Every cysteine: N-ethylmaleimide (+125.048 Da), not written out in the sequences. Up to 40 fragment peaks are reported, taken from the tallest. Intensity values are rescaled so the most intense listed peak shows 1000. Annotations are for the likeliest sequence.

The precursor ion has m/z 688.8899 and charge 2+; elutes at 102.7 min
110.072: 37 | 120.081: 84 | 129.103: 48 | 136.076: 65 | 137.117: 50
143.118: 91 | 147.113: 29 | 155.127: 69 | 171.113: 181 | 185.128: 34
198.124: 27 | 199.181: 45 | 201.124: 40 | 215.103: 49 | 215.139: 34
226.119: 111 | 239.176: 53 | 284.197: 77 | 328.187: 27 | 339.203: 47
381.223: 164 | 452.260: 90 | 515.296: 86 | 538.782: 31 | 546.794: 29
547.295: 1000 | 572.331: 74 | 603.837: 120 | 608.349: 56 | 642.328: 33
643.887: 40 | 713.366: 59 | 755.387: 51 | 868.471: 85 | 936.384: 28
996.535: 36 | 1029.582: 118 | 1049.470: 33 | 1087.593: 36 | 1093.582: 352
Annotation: 137.117: y1-H2O; 143.118: a2; 155.127: y1; 171.113: b2; 198.124: internal-PQ-CO; 226.119: internal-PQ; 284.197: b3; 339.203: internal-LPQ; 381.223: y3; 452.260: y4; 515.296: y10-CH4SO++; 538.782: y10-NH3++; 547.295: y10++; 603.837: y11++; 608.349: y6; 642.328: internal-PQLM[Oxidation]GV; 755.387: y7; 868.471: y8; 1029.582: y10-CH4SO; 1093.582: y10
Call: GLLPQLM[Oxidation]GVAPEK[Label:13C(6)15N(2)]
How sure: confident
Next best: none
Calculated mass: 1375.7625 Da; Explained intensity: 76%; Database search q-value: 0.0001; Order not shown by the fragments: G1-L2, P4-Q5, G8-V9, P11-E12

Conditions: The biological material was derived from Drosophila melanogaster. The sample: strain: S2R+; material: cells; silac mix: Hakai knockdown (heavy) vs lacZ control knockdown (light), forward. The digesting enzyme was trypsin. Precursors were fragmented using HCD; instrument: Q Exactive Plus.